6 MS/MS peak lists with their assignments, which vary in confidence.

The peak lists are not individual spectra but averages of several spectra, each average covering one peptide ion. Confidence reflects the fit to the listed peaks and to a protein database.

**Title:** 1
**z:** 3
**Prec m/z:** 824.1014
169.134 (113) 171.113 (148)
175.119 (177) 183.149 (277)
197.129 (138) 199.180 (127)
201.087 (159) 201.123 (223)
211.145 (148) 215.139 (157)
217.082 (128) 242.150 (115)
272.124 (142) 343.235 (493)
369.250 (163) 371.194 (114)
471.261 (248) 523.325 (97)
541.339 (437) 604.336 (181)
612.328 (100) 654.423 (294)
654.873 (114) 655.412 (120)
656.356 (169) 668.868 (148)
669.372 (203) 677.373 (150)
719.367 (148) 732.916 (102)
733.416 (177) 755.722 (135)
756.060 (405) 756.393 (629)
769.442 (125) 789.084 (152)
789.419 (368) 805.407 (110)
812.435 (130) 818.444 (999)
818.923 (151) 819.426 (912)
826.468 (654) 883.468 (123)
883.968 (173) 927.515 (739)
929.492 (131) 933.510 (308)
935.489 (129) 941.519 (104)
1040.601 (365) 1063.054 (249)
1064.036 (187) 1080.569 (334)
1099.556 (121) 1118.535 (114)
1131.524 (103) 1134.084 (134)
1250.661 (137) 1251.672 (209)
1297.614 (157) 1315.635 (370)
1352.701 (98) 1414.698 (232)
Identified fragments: {"y3": 343.235, "ALLA internal": 369.250, "y5-H2O": 523.325, "y5": 541.339, "y6": 654.423, "y13-H2O 2+": 669.372, "y7": 769.442, "y8": 826.468, "y9": 927.515, "b8": 929.492, "y10": 1040.601, "y12-NH3": 1251.672}
ID: IALLAM[+15.9949]YHDASEVLTGDLPTPVK, 85%; alternatively IALLAMYH[+15.9949]DASEVLTGDLPTPVK, 5%
Localization is not certain.
PTMs: oxidation on M6; Theoretical neutral mass: 2469.2825 Da; Organism: Escherichia coli

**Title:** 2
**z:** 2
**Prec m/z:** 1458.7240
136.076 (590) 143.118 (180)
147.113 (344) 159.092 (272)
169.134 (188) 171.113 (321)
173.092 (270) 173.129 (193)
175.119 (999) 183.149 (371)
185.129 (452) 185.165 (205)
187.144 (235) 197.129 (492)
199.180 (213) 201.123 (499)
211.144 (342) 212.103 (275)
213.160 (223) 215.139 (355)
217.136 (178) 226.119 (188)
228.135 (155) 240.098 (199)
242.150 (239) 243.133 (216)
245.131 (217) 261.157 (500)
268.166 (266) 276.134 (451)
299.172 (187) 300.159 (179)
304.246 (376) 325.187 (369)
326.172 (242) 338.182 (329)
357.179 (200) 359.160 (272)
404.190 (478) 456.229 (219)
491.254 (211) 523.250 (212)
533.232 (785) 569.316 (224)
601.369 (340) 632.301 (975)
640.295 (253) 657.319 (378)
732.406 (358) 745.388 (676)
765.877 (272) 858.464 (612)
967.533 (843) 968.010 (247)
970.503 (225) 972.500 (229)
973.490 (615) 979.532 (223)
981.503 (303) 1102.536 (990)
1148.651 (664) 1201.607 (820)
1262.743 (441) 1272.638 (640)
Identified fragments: {"b2": 173.092, "y1": 175.119, "b3-H2O": 268.166, "QAV internal": 299.172, "AVE internal": 300.159, "PNL internal": 325.187, "LEN internal": 357.179, "y3": 404.190, "y4": 533.232, "y5": 632.301, "b6-NH3": 640.295, "b6": 657.319, "y6": 745.388, "y7": 858.464, "y8": 973.490, "b9": 981.503, "y9": 1102.536, "y10": 1201.607, "y11": 1272.638}
ID: TALENQPNLM[+15.9949]IFQQAVEDLIVENDR, 99%
PTMs: oxidation on M10; Theoretical neutral mass: 2915.4335 Da; Organism: Escherichia coli

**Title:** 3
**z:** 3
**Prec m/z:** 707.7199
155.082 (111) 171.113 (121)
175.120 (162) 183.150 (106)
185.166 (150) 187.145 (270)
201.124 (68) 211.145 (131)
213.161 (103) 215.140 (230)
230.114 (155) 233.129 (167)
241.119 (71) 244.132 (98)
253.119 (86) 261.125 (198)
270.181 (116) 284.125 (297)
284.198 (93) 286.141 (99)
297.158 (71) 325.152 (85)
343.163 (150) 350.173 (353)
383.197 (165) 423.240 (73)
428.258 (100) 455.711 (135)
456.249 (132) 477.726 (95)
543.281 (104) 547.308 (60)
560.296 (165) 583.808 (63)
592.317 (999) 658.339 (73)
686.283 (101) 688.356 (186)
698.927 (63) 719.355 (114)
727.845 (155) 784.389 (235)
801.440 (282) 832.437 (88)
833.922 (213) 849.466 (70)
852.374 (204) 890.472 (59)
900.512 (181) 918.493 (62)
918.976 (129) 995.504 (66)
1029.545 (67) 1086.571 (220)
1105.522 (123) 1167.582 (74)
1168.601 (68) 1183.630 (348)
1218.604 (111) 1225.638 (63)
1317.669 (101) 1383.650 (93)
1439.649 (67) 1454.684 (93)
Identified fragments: {"y3 2+": 187.145, "b2": 215.140, "b13-H2O 2+": 658.339, "y10": 1168.601, "y11": 1225.638}
ID: TLVAQLNGVGENHWSAAILK, 60%

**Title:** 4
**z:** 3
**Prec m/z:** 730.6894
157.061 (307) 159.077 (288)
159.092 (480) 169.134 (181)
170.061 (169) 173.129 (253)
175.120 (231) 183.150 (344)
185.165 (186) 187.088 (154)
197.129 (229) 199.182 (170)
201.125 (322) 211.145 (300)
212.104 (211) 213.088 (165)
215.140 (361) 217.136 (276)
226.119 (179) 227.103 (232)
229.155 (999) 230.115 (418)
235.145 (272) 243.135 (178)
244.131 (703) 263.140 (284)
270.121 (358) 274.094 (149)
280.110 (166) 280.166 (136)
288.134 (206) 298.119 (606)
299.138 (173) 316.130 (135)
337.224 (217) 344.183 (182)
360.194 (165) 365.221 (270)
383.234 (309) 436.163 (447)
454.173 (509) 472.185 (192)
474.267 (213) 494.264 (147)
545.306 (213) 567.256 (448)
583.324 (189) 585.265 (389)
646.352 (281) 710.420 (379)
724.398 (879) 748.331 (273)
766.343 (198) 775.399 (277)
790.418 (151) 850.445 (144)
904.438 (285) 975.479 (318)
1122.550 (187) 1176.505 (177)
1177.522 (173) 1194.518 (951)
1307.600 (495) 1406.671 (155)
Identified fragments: {"immonium W": 159.092, "y1": 175.120, "a3": 288.134, "b3-H2O": 298.119, "b3": 316.130, "y4": 474.267, "y5": 545.306, "y6": 646.352, "y7": 775.399, "y8": 904.438, "y9": 975.479, "y10": 1122.550}
ID: M[+15.9949]APGPLEVAWFAEETAAVER, 45%; alternatively MAPGPLEVAW[+15.9949]FAEETAAVER, 40%
Localization is not certain.

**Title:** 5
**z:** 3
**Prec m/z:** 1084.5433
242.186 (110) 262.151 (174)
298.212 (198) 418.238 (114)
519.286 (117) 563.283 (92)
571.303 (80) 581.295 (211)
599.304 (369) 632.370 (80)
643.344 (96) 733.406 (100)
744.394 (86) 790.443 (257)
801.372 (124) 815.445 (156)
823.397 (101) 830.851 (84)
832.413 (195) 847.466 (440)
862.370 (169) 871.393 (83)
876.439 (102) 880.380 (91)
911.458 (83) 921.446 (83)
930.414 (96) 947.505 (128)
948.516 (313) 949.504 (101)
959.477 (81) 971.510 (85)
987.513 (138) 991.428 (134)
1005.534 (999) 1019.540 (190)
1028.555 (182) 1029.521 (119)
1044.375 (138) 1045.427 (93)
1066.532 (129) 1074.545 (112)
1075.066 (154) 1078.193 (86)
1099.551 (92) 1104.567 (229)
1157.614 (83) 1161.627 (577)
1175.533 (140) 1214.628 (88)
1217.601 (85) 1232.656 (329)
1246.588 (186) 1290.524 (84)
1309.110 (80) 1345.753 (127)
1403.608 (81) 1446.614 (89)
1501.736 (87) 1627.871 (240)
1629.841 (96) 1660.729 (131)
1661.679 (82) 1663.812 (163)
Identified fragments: {"b2": 242.186, "b6": 744.394, "y7": 862.370, "b16 2+": 911.458, "y17 2+": 921.446, "y8": 991.428, "b20 2+": 1074.545, "y10": 1175.533, "y11": 1246.588, "y14": 1501.736}
ID: IKSYHDYGTFTPLQVAAIAALEGDQQC[+57.0215]VR, 90%
PTMs: carbamidomethylation on C27; Theoretical neutral mass: 3250.6081 Da; Organism: Escherichia coli

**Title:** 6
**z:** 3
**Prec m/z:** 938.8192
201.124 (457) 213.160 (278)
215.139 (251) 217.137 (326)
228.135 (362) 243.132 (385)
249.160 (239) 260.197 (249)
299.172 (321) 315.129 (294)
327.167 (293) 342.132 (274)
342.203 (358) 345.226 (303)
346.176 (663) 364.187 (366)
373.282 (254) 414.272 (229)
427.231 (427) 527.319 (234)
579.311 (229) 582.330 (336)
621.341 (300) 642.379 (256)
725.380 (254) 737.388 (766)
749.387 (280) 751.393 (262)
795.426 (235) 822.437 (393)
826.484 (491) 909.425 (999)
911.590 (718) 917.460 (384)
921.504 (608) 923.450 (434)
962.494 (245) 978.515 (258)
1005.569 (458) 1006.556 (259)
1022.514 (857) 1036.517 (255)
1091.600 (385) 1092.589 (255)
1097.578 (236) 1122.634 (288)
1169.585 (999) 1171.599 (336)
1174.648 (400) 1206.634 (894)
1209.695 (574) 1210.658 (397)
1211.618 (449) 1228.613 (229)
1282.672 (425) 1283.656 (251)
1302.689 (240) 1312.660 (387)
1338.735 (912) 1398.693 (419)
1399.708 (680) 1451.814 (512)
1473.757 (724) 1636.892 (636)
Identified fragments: {"a2": 217.137, "AVG internal": 228.135, "IGAG internal": 299.172, "PTQ internal": 327.167, "y3": 345.226, "y5": 621.341, "y6": 749.387, "b8": 751.393, "b9": 822.437, "y7": 909.425, "b10": 921.504, "b11": 978.515, "y8": 1022.514, "b12": 1091.600, "b12 iso1": 1092.589, "b21 2+": 1097.578, "y9": 1169.585, "b13": 1206.634, "y10": 1282.672, "y10 iso1": 1283.656}
ID: MIGAGAHLAVGIDPTQLFLC[+57.0215]QFEAVR, 99%
PTMs: carbamidomethylation on C20; Theoretical neutral mass: 2813.4357 Da; Organism: Escherichia coli

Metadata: Species of origin: Escherichia coli. Fragmented by HCD.